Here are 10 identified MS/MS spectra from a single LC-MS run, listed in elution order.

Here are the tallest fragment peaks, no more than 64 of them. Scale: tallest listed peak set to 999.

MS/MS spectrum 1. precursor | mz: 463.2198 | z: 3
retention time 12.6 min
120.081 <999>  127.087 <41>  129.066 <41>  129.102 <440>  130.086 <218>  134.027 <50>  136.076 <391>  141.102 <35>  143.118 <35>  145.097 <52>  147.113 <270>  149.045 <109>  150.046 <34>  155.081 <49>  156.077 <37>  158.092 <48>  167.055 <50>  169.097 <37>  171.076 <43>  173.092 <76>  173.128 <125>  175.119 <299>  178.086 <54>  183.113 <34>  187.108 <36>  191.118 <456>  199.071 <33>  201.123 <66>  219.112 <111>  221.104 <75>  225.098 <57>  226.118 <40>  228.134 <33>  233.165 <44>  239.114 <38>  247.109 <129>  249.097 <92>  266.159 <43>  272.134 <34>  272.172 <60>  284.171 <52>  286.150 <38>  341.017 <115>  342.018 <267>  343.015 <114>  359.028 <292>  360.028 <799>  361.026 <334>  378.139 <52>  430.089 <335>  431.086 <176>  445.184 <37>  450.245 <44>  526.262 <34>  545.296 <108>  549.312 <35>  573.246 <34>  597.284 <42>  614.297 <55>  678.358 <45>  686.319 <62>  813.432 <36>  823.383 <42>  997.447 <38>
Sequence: AFATSSHLQC[+58.0055]HK (0.90)
Species: Mus musculus
Peaks accounted for:
120.081 <999>(immonium F)  127.087 <41>(unassigned)  129.066 <41>(unassigned)  129.102 <440>(y1-H2O)  130.086 <218>(y1-NH3)  134.027 <50>(unassigned)  136.076 <391>(unassigned)  141.102 <35>(unassigned)  143.118 <35>(unassigned)  145.097 <52>(unassigned)  147.113 <270>(y1)  149.045 <109>(unassigned)  150.046 <34>(unassigned)  155.081 <49>(unassigned)  156.077 <37>(unassigned)  158.092 <48>(unassigned)  167.055 <50>(unassigned)  169.097 <37>(unassigned)  171.076 <43>(unassigned)  173.092 <76>(unassigned)  173.128 <125>(unassigned)  175.119 <299>(unassigned)  178.086 <54>(unassigned)  183.113 <34>(unassigned)  187.108 <36>(unassigned)  191.118 <456>(a2)  199.071 <33>(unassigned)  201.123 <66>(unassigned)  219.112 <111>(b2)  221.104 <75>(unassigned)  225.098 <57>(unassigned)  226.118 <40>(unassigned)  228.134 <33>(unassigned)  233.165 <44>(unassigned)  239.114 <38>(unassigned)  247.109 <129>(unassigned)  249.097 <92>(unassigned)  266.159 <43>(y2-H2O)  272.134 <34>(b3-H2O)  272.172 <60>(unassigned)  284.171 <52>(y2)  286.150 <38>(unassigned)  341.017 <115>(unassigned)  342.018 <267>(unassigned)  343.015 <114>(unassigned)  359.028 <292>(unassigned)  360.028 <799>(unassigned)  361.026 <334>(unassigned)  378.139 <52>(unassigned)  430.089 <335>(unassigned)  431.086 <176>(unassigned)  445.184 <37>(y3)  450.245 <44>(unassigned)  526.262 <34>(unassigned)  545.296 <108>(unassigned)  549.312 <35>(unassigned)  573.246 <34>(y4)  597.284 <42>(unassigned)  614.297 <55>(unassigned)  678.358 <45>(unassigned)  686.319 <62>(y5)  813.432 <36>(unassigned)  823.383 <42>(y6)  997.447 <38>(y8)

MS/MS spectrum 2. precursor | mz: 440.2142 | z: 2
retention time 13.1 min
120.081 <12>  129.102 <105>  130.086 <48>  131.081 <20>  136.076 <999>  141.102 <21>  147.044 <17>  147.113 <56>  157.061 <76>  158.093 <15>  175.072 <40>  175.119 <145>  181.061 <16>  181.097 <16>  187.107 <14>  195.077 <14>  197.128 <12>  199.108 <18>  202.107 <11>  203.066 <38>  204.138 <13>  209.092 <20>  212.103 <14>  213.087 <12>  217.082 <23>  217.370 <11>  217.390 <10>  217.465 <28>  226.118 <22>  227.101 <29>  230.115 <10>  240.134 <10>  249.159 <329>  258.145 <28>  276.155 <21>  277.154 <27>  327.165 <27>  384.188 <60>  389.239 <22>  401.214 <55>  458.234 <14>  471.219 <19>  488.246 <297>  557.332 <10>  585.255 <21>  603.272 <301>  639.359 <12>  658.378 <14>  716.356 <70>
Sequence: YLDSPER (0.98)
PTMs: none; Calculated mass: 878.4134 Da; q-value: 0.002; Species: Mus musculus; Order not shown by the fragments: P5-E6
Peaks accounted for:
120.081 <12>(unassigned)  129.102 <105>(unassigned)  130.086 <48>(unassigned)  131.081 <20>(unassigned)  136.076 <999>(immonium Y)  141.102 <21>(unassigned)  147.044 <17>(unassigned)  147.113 <56>(unassigned)  157.061 <76>(unassigned)  158.093 <15>(y1-NH3)  175.072 <40>(internal-DS-CO)  175.119 <145>(y1)  181.061 <16>(unassigned)  181.097 <16>(unassigned)  187.107 <14>(unassigned)  195.077 <14>(unassigned)  197.128 <12>(unassigned)  199.108 <18>(internal-PE-CO)  202.107 <11>(unassigned)  203.066 <38>(internal-DS)  204.138 <13>(unassigned)  209.092 <20>(internal-PE-H2O)  212.103 <14>(unassigned)  213.087 <12>(unassigned)  217.082 <23>(unassigned)  217.370 <11>(unassigned)  217.390 <10>(unassigned)  217.465 <28>(unassigned)  226.118 <22>(unassigned)  227.101 <29>(internal-PE)  230.115 <10>(unassigned)  240.134 <10>(unassigned)  249.159 <329>(a2)  258.145 <28>(unassigned)  276.155 <21>(unassigned)  277.154 <27>(b2)  327.165 <27>(unassigned)  384.188 <60>(y3-NH3)  389.239 <22>(unassigned)  401.214 <55>(y3)  458.234 <14>(unassigned)  471.219 <19>(y4-NH3)  488.246 <297>(y4)  557.332 <10>(unassigned)  585.255 <21>(unassigned)  603.272 <301>(y5)  639.359 <12>(unassigned)  658.378 <14>(unassigned)  716.356 <70>(y6)

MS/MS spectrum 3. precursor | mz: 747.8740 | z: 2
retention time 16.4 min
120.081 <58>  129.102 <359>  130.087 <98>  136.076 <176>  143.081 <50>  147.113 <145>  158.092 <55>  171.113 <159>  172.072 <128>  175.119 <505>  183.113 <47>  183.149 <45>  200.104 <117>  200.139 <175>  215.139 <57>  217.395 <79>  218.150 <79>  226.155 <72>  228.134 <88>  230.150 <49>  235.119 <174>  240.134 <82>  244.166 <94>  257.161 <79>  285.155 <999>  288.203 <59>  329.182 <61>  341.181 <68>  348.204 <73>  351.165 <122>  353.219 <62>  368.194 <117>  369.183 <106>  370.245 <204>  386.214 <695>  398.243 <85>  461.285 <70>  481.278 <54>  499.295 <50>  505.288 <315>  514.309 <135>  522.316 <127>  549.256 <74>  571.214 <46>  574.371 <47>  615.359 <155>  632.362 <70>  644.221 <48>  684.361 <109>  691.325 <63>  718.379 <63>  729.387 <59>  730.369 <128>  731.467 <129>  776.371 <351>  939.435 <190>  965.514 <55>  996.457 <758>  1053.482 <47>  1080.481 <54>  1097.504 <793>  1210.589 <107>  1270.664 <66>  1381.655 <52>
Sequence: IGNLTGYC[+58.0055]TKPNR (0.90)
Species: Mus musculus
Peaks accounted for:
120.081 <58>(unassigned)  129.102 <359>(unassigned)  130.087 <98>(unassigned)  136.076 <176>(immonium Y)  143.081 <50>(unassigned)  147.113 <145>(unassigned)  158.092 <55>(y1-NH3)  171.113 <159>(b2)  172.072 <128>(internal-GN)  175.119 <505>(y1)  183.113 <47>(unassigned)  183.149 <45>(unassigned)  200.104 <117>(unassigned)  200.139 <175>(internal-NL-CO)  215.139 <57>(internal-LT)  217.395 <79>(unassigned)  218.150 <79>(unassigned)  226.155 <72>(internal-KP)  228.134 <88>(internal-NL)  230.150 <49>(internal-TK)  235.119 <174>(unassigned)  240.134 <82>(unassigned)  244.166 <94>(unassigned)  257.161 <79>(a3)  285.155 <999>(b3)  288.203 <59>(unassigned)  329.182 <61>(internal-NLT)  341.181 <68>(unassigned)  348.204 <73>(unassigned)  351.165 <122>(unassigned)  353.219 <62>(unassigned)  368.194 <117>(unassigned)  369.183 <106>(unassigned)  370.245 <204>(a4)  386.214 <695>(y3)  398.243 <85>(b4)  461.285 <70>(unassigned)  481.278 <54>(b5-H2O)  499.295 <50>(unassigned)  505.288 <315>(unassigned)  514.309 <135>(y4)  522.316 <127>(unassigned)  549.256 <74>(y9^2)  571.214 <46>(unassigned)  574.371 <47>(unassigned)  615.359 <155>(y5)  632.362 <70>(unassigned)  644.221 <48>(unassigned)  684.361 <109>(unassigned)  691.325 <63>(y12^2)  718.379 <63>(unassigned)  729.387 <59>(unassigned)  730.369 <128>(unassigned)  731.467 <129>(unassigned)  776.371 <351>(y6)  939.435 <190>(y7)  965.514 <55>(unassigned)  996.457 <758>(y8)  1053.482 <47>(unassigned)  1080.481 <54>(y9-NH3)  1097.504 <793>(y9)  1210.589 <107>(y10)  1270.664 <66>(unassigned)  1381.655 <52>(y12)

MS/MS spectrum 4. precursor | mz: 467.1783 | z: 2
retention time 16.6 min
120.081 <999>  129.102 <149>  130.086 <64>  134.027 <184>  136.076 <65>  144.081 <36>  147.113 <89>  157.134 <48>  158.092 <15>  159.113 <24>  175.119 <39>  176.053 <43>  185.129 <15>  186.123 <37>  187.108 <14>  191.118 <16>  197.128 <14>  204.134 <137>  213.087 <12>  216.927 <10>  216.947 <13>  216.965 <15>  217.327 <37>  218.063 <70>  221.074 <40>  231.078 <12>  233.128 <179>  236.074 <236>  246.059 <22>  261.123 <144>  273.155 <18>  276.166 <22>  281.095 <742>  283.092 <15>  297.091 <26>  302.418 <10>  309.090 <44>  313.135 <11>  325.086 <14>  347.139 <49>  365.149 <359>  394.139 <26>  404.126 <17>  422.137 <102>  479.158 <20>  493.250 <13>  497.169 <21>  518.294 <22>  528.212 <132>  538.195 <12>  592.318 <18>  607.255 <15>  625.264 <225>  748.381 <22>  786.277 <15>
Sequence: FC[+58.0055]PYC[+58.0055]GK (0.90)
Species: Mus musculus
Peaks accounted for:
120.081 <999>(immonium F)  129.102 <149>(y1-H2O)  130.086 <64>(y1-NH3)  134.027 <184>(unassigned)  136.076 <65>(immonium Y)  144.081 <36>(unassigned)  147.113 <89>(y1)  157.134 <48>(unassigned)  158.092 <15>(unassigned)  159.113 <24>(unassigned)  175.119 <39>(unassigned)  176.053 <43>(unassigned)  185.129 <15>(unassigned)  186.123 <37>(y2-H2O)  187.108 <14>(y2-NH3)  191.118 <16>(unassigned)  197.128 <14>(unassigned)  204.134 <137>(y2)  213.087 <12>(unassigned)  216.927 <10>(unassigned)  216.947 <13>(unassigned)  216.965 <15>(unassigned)  217.327 <37>(unassigned)  218.063 <70>(unassigned)  221.074 <40>(unassigned)  231.078 <12>(unassigned)  233.128 <179>(internal-PY-CO)  236.074 <236>(unassigned)  246.059 <22>(unassigned)  261.123 <144>(internal-PY)  273.155 <18>(unassigned)  276.166 <22>(unassigned)  281.095 <742>(a2)  283.092 <15>(unassigned)  297.091 <26>(internal-YC[+58.0055]-CO)  302.418 <10>(unassigned)  309.090 <44>(b2)  313.135 <11>(y5^2)  325.086 <14>(internal-YC[+58.0055])  347.139 <49>(y3-H2O)  365.149 <359>(y3)  394.139 <26>(unassigned)  404.126 <17>(unassigned)  422.137 <102>(internal-C[+58.0055]PY)  479.158 <20>(internal-PYC[+58.0055]G)  493.250 <13>(unassigned)  497.169 <21>(unassigned)  518.294 <22>(unassigned)  528.212 <132>(y4)  538.195 <12>(unassigned)  592.318 <18>(unassigned)  607.255 <15>(unassigned)  625.264 <225>(y5)  748.381 <22>(unassigned)  786.277 <15>(y6)

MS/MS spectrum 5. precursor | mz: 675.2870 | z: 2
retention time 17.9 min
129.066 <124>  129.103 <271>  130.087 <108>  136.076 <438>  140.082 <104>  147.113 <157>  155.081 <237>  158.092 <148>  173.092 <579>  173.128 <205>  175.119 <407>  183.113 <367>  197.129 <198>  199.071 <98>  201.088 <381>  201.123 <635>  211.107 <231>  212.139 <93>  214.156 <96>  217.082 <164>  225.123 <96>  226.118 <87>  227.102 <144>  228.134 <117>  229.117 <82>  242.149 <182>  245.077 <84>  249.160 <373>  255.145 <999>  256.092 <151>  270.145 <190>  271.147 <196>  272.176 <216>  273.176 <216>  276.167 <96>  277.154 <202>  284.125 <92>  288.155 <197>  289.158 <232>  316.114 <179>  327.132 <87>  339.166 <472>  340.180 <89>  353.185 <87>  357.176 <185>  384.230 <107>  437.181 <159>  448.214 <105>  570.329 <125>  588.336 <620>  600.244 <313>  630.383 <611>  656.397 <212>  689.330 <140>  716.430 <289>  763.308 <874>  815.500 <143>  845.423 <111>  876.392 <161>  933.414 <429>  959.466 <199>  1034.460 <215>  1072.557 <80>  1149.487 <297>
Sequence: AEDTGIYYC[+58.0055]TR (0.90)
Peaks accounted for:
129.066 <124>(unassigned)  129.103 <271>(unassigned)  130.087 <108>(unassigned)  136.076 <438>(immonium Y)  140.082 <104>(unassigned)  147.113 <157>(unassigned)  155.081 <237>(unassigned)  158.092 <148>(y1-NH3)  173.092 <579>(a2)  173.128 <205>(unassigned)  175.119 <407>(y1)  183.113 <367>(unassigned)  197.129 <198>(unassigned)  199.071 <98>(unassigned)  201.088 <381>(b2)  201.123 <635>(unassigned)  211.107 <231>(unassigned)  212.139 <93>(unassigned)  214.156 <96>(unassigned)  217.082 <164>(unassigned)  225.123 <96>(unassigned)  226.118 <87>(unassigned)  227.102 <144>(unassigned)  228.134 <117>(unassigned)  229.117 <82>(unassigned)  242.149 <182>(unassigned)  245.077 <84>(unassigned)  249.160 <373>(unassigned)  255.145 <999>(unassigned)  256.092 <151>(unassigned)  270.145 <190>(unassigned)  271.147 <196>(unassigned)  272.176 <216>(unassigned)  273.176 <216>(unassigned)  276.167 <96>(y2)  277.154 <202>(unassigned)  284.125 <92>(unassigned)  288.155 <197>(unassigned)  289.158 <232>(unassigned)  316.114 <179>(b3)  327.132 <87>(unassigned)  339.166 <472>(unassigned)  340.180 <89>(unassigned)  353.185 <87>(unassigned)  357.176 <185>(unassigned)  384.230 <107>(unassigned)  437.181 <159>(y3)  448.214 <105>(unassigned)  570.329 <125>(unassigned)  588.336 <620>(unassigned)  600.244 <313>(y4)  630.383 <611>(unassigned)  656.397 <212>(unassigned)  689.330 <140>(unassigned)  716.430 <289>(unassigned)  763.308 <874>(y5)  815.500 <143>(unassigned)  845.423 <111>(unassigned)  876.392 <161>(y6)  933.414 <429>(y7)  959.466 <199>(unassigned)  1034.460 <215>(y8)  1072.557 <80>(unassigned)  1149.487 <297>(y9)

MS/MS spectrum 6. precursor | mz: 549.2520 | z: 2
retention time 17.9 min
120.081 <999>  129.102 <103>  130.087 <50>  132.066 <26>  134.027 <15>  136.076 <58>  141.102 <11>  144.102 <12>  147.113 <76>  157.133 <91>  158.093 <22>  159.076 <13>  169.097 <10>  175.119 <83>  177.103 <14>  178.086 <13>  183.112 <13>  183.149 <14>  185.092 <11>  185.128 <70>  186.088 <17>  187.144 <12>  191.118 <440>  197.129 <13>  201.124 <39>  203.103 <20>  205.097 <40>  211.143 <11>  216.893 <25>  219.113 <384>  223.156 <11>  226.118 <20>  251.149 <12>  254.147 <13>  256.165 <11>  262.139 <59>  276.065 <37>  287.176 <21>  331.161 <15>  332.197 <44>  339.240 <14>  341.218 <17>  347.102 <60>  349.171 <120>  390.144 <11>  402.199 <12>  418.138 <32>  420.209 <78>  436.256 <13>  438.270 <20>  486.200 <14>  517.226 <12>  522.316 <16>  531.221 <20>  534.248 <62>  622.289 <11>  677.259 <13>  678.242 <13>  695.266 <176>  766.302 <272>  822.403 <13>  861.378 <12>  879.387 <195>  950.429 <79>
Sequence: FALAC[+58.0055]NASDK (0.90)
Species: Mus musculus
Peaks accounted for:
120.081 <999>(immonium F)  129.102 <103>(y1-H2O)  130.087 <50>(y1-NH3)  132.066 <26>(unassigned)  134.027 <15>(unassigned)  136.076 <58>(unassigned)  141.102 <11>(unassigned)  144.102 <12>(unassigned)  147.113 <76>(y1)  157.133 <91>(internal-AL-CO)  158.093 <22>(internal-NA-CO)  159.076 <13>(internal-AS)  169.097 <10>(unassigned)  175.119 <83>(unassigned)  177.103 <14>(unassigned)  178.086 <13>(unassigned)  183.112 <13>(unassigned)  183.149 <14>(unassigned)  185.092 <11>(unassigned)  185.128 <70>(internal-AL)  186.088 <17>(internal-NA)  187.144 <12>(unassigned)  191.118 <440>(a2)  197.129 <13>(unassigned)  201.124 <39>(unassigned)  203.103 <20>(unassigned)  205.097 <40>(unassigned)  211.143 <11>(unassigned)  216.893 <25>(unassigned)  219.113 <384>(b2)  223.156 <11>(unassigned)  226.118 <20>(unassigned)  251.149 <12>(unassigned)  254.147 <13>(unassigned)  256.165 <11>(internal-ALA)  262.139 <59>(y2)  276.065 <37>(internal-C[+58.0055]N)  287.176 <21>(unassigned)  331.161 <15>(y3-H2O)  332.197 <44>(b3)  339.240 <14>(unassigned)  341.218 <17>(unassigned)  347.102 <60>(internal-AC[+58.0055]N)  349.171 <120>(y3)  390.144 <11>(unassigned)  402.199 <12>(y4-H2O)  418.138 <32>(internal-AC[+58.0055]NA)  420.209 <78>(y4)  436.256 <13>(unassigned)  438.270 <20>(unassigned)  486.200 <14>(unassigned)  517.226 <12>(y5-NH3)  522.316 <16>(unassigned)  531.221 <20>(unassigned)  534.248 <62>(y5)  622.289 <11>(unassigned)  677.259 <13>(y6-H2O)  678.242 <13>(y6-NH3)  695.266 <176>(y6)  766.302 <272>(y7)  822.403 <13>(unassigned)  861.378 <12>(y8-H2O)  879.387 <195>(y8)  950.429 <79>(y9)

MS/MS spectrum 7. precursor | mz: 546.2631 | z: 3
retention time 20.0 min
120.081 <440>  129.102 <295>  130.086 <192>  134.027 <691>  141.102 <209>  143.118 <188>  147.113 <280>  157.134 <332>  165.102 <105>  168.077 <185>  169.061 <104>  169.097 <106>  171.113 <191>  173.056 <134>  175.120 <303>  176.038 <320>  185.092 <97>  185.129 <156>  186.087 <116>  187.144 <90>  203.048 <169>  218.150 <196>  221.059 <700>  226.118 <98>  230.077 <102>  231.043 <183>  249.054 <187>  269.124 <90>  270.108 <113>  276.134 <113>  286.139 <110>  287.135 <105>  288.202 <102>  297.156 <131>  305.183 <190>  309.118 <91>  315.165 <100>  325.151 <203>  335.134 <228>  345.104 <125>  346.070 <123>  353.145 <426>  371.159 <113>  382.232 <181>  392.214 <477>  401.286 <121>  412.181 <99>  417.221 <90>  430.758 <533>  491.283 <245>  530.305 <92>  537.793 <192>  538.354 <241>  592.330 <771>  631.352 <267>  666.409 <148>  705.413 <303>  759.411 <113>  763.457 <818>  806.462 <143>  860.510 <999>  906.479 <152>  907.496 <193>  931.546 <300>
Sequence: C[+58.0055]SDGDGLAPPQHLIR (0.90)
Peaks accounted for:
120.081 <440>(unassigned)  129.102 <295>(unassigned)  130.086 <192>(unassigned)  134.027 <691>(a1)  141.102 <209>(unassigned)  143.118 <188>(unassigned)  147.113 <280>(unassigned)  157.134 <332>(unassigned)  165.102 <105>(unassigned)  168.077 <185>(unassigned)  169.061 <104>(unassigned)  169.097 <106>(unassigned)  171.113 <191>(unassigned)  173.056 <134>(unassigned)  175.120 <303>(y1)  176.038 <320>(unassigned)  185.092 <97>(unassigned)  185.129 <156>(unassigned)  186.087 <116>(unassigned)  187.144 <90>(unassigned)  203.048 <169>(unassigned)  218.150 <196>(unassigned)  221.059 <700>(a2)  226.118 <98>(unassigned)  230.077 <102>(internal-GDG)  231.043 <183>(b2-H2O)  249.054 <187>(b2)  269.124 <90>(unassigned)  270.108 <113>(unassigned)  276.134 <113>(unassigned)  286.139 <110>(internal-DGL)  287.135 <105>(unassigned)  288.202 <102>(y2)  297.156 <131>(unassigned)  305.183 <190>(unassigned)  309.118 <91>(unassigned)  315.165 <100>(unassigned)  325.151 <203>(unassigned)  335.134 <228>(unassigned)  345.104 <125>(internal-DGDG)  346.070 <123>(b3-H2O)  353.145 <426>(unassigned)  371.159 <113>(unassigned)  382.232 <181>(y6^2)  392.214 <477>(unassigned)  401.286 <121>(y3)  412.181 <99>(unassigned)  417.221 <90>(unassigned)  430.758 <533>(y7^2)  491.283 <245>(unassigned)  530.305 <92>(unassigned)  537.793 <192>(unassigned)  538.354 <241>(unassigned)  592.330 <771>(unassigned)  631.352 <267>(unassigned)  666.409 <148>(y5)  705.413 <303>(unassigned)  759.411 <113>(unassigned)  763.457 <818>(y6)  806.462 <143>(unassigned)  860.510 <999>(y7)  906.479 <152>(unassigned)  907.496 <193>(unassigned)  931.546 <300>(y8)

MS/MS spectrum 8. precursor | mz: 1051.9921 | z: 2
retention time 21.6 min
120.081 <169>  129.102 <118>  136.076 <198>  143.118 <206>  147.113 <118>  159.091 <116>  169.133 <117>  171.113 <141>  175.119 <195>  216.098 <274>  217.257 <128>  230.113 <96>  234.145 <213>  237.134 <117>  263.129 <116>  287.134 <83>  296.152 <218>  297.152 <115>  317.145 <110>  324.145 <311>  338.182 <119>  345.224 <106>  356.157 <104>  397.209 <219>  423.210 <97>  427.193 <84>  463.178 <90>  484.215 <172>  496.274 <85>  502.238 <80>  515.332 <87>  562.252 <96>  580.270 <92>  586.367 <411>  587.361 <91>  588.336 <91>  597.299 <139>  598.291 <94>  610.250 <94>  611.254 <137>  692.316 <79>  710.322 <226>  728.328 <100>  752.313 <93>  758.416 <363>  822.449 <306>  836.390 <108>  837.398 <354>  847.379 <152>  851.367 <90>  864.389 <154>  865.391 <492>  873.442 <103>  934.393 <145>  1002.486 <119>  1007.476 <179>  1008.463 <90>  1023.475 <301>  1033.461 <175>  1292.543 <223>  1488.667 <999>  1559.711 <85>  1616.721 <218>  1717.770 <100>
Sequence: GISQTGAPVC[+58.0055]EEDGDAGLGIR (0.90)
Peaks accounted for:
120.081 <169>(unassigned)  129.102 <118>(unassigned)  136.076 <198>(unassigned)  143.118 <206>(a2)  147.113 <118>(unassigned)  159.091 <116>(unassigned)  169.133 <117>(unassigned)  171.113 <141>(b2)  175.119 <195>(y1)  216.098 <274>(unassigned)  217.257 <128>(unassigned)  230.113 <96>(internal-TGA)  234.145 <213>(unassigned)  237.134 <117>(unassigned)  263.129 <116>(unassigned)  287.134 <83>(internal-QTG)  296.152 <218>(unassigned)  297.152 <115>(unassigned)  317.145 <110>(internal-SQT)  324.145 <311>(unassigned)  338.182 <119>(unassigned)  345.224 <106>(y3)  356.157 <104>(unassigned)  397.209 <219>(unassigned)  423.210 <97>(unassigned)  427.193 <84>(unassigned)  463.178 <90>(unassigned)  484.215 <172>(unassigned)  496.274 <85>(unassigned)  502.238 <80>(unassigned)  515.332 <87>(y5)  562.252 <96>(unassigned)  580.270 <92>(unassigned)  586.367 <411>(y6)  587.361 <91>(unassigned)  588.336 <91>(unassigned)  597.299 <139>(b7-H2O)  598.291 <94>(unassigned)  610.250 <94>(unassigned)  611.254 <137>(unassigned)  692.316 <79>(unassigned)  710.322 <226>(unassigned)  728.328 <100>(unassigned)  752.313 <93>(unassigned)  758.416 <363>(y8)  822.449 <306>(unassigned)  836.390 <108>(unassigned)  837.398 <354>(unassigned)  847.379 <152>(unassigned)  851.367 <90>(unassigned)  864.389 <154>(unassigned)  865.391 <492>(unassigned)  873.442 <103>(y9)  934.393 <145>(unassigned)  1002.486 <119>(y10)  1007.476 <179>(unassigned)  1008.463 <90>(unassigned)  1023.475 <301>(y20^2)  1033.461 <175>(unassigned)  1292.543 <223>(y12)  1488.667 <999>(y14)  1559.711 <85>(y15)  1616.721 <218>(y16)  1717.770 <100>(y17)

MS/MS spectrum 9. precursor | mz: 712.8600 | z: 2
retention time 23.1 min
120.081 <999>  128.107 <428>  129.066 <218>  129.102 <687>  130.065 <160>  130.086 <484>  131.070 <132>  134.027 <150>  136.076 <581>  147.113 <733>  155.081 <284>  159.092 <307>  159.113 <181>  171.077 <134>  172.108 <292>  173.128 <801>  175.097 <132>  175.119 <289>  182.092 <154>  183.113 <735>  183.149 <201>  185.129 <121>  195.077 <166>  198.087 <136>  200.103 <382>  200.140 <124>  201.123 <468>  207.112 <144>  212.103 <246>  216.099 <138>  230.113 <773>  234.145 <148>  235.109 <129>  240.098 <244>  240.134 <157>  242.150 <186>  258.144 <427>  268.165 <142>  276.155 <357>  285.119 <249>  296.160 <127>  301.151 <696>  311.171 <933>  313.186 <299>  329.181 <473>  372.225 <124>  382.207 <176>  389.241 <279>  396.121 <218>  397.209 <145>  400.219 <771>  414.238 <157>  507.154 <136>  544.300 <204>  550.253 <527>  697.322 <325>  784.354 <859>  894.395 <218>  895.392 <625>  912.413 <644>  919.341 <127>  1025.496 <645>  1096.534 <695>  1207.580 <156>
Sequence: VTQAIQSFC[+58.0055]LEK (0.90)
Species: Mus musculus
Peaks accounted for:
120.081 <999>(immonium F)  128.107 <428>(unassigned)  129.066 <218>(unassigned)  129.102 <687>(y1-H2O)  130.065 <160>(unassigned)  130.086 <484>(y1-NH3)  131.070 <132>(unassigned)  134.027 <150>(unassigned)  136.076 <581>(unassigned)  147.113 <733>(y1)  155.081 <284>(unassigned)  159.092 <307>(unassigned)  159.113 <181>(unassigned)  171.077 <134>(unassigned)  172.108 <292>(internal-QA-CO)  173.128 <801>(a2)  175.097 <132>(unassigned)  175.119 <289>(unassigned)  182.092 <154>(unassigned)  183.113 <735>(b2-H2O)  183.149 <201>(unassigned)  185.129 <121>(internal-AI)  195.077 <166>(unassigned)  198.087 <136>(internal-QS-H2O)  200.103 <382>(internal-QA)  200.140 <124>(unassigned)  201.123 <468>(b2)  207.112 <144>(internal-SF-CO)  212.103 <246>(internal-TQ-H2O)  216.099 <138>(internal-QS)  230.113 <773>(internal-TQ)  234.145 <148>(unassigned)  235.109 <129>(internal-SF)  240.098 <244>(unassigned)  240.134 <157>(unassigned)  242.150 <186>(internal-IQ)  258.144 <427>(y2-H2O)  268.165 <142>(unassigned)  276.155 <357>(y2)  285.119 <249>(unassigned)  296.160 <127>(unassigned)  301.151 <696>(internal-TQA)  311.171 <933>(b3-H2O)  313.186 <299>(internal-QAI)  329.181 <473>(b3)  372.225 <124>(a4)  382.207 <176>(b4-H2O)  389.241 <279>(y3)  396.121 <218>(internal-SFC[+58.0055])  397.209 <145>(unassigned)  400.219 <771>(b4)  414.238 <157>(internal-TQAI)  507.154 <136>(unassigned)  544.300 <204>(unassigned)  550.253 <527>(y4)  697.322 <325>(y5)  784.354 <859>(y6)  894.395 <218>(y7-H2O)  895.392 <625>(y7-NH3)  912.413 <644>(y7)  919.341 <127>(unassigned)  1025.496 <645>(y8)  1096.534 <695>(y9)  1207.580 <156>(unassigned)

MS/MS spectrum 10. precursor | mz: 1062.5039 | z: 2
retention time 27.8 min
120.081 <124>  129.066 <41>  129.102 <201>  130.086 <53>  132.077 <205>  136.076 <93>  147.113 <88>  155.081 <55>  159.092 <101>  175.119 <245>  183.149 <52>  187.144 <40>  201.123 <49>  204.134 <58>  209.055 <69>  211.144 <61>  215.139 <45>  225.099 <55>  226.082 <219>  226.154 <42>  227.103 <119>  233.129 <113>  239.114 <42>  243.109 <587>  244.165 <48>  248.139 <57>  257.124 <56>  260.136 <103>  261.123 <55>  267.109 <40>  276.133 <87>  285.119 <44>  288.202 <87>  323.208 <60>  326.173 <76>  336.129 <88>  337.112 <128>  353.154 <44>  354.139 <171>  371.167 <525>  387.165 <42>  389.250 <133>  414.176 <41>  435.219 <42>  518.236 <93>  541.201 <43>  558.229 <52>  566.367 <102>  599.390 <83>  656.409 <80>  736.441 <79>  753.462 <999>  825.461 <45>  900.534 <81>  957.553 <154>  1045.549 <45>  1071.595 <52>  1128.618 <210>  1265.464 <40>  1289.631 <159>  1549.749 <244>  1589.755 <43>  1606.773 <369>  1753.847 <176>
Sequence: NQQFGPYC[+58.0055]GNGFPGPLTIR (0.90)
Species: Mus musculus
Peaks accounted for:
120.081 <124>(immonium F)  129.066 <41>(unassigned)  129.102 <201>(unassigned)  130.086 <53>(unassigned)  132.077 <205>(unassigned)  136.076 <93>(immonium Y)  147.113 <88>(unassigned)  155.081 <55>(internal-GP)  159.092 <101>(unassigned)  175.119 <245>(y1)  183.149 <52>(internal-PL-CO)  187.144 <40>(internal-LT-CO)  201.123 <49>(unassigned)  204.134 <58>(unassigned)  209.055 <69>(unassigned)  211.144 <61>(internal-PL)  215.139 <45>(internal-LT)  225.099 <55>(b2-H2O)  226.082 <219>(b2-NH3)  226.154 <42>(unassigned)  227.103 <119>(unassigned)  233.129 <113>(internal-PY-CO)  239.114 <42>(unassigned)  243.109 <587>(b2)  244.165 <48>(unassigned)  248.139 <57>(internal-QF-CO)  257.124 <56>(internal-QQ)  260.136 <103>(unassigned)  261.123 <55>(internal-PY)  267.109 <40>(unassigned)  276.133 <87>(internal-QF)  285.119 <44>(unassigned)  288.202 <87>(y2)  323.208 <60>(unassigned)  326.173 <76>(unassigned)  336.129 <88>(unassigned)  337.112 <128>(unassigned)  353.154 <44>(b3-H2O)  354.139 <171>(b3-NH3)  371.167 <525>(b3)  387.165 <42>(unassigned)  389.250 <133>(y3)  414.176 <41>(unassigned)  435.219 <42>(unassigned)  518.236 <93>(b4)  541.201 <43>(unassigned)  558.229 <52>(b5-NH3)  566.367 <102>(unassigned)  599.390 <83>(y5)  656.409 <80>(y6)  736.441 <79>(y7-NH3)  753.462 <999>(y7)  825.461 <45>(unassigned)  900.534 <81>(y8)  957.553 <154>(y9)  1045.549 <45>(unassigned)  1071.595 <52>(y10)  1128.618 <210>(y11)  1265.464 <40>(unassigned)  1289.631 <159>(y12)  1549.749 <244>(y14)  1589.755 <43>(y15-NH3)  1606.773 <369>(y15)  1753.847 <176>(y16)

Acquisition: Sample source (organism): Mus musculus. The study asks how the histone H2A/H2B chaperone FACT silences endogenous retroviruses in mouse embryonic stem cells. To find Ssrp1 interaction partners, HA-tagged Ssrp1 was immunoprecipitated from mouse embryonic stem cells and compared with cells expressing the HA tag alone. Conditions of this sample: strain: E14 embryonic stem cells; material: cells; treatment: bait: 3HA-Ssrp1; extract: anti-HA immunoprecipitation. For digestion, trypsin was used. Tandem mass spectra were obtained on Q Exactive by means of HCD fragmentation.